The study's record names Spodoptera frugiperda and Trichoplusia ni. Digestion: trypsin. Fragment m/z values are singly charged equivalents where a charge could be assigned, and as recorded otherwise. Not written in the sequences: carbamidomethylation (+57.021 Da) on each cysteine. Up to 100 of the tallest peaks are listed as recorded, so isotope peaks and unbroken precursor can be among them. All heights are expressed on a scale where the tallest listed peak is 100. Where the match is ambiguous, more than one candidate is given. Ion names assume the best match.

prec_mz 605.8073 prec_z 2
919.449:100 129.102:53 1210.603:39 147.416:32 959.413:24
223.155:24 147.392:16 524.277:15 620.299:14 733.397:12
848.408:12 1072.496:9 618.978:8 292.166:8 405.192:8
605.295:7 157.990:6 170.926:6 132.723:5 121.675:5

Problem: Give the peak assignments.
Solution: 292.166 b2, 524.277 y9²⁺, 620.299 y5, 733.397 y6, 848.408 y7, 919.449 y8, 1210.603 prec

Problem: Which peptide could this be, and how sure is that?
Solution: YKADISTEQR, 0.99

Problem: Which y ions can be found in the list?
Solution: y5, y6, y7, y8 and y9.

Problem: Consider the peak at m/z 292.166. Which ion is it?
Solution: Ion: b2. m/z: 292.166. Corresponds to the first 2 residues (YK), charge 1+.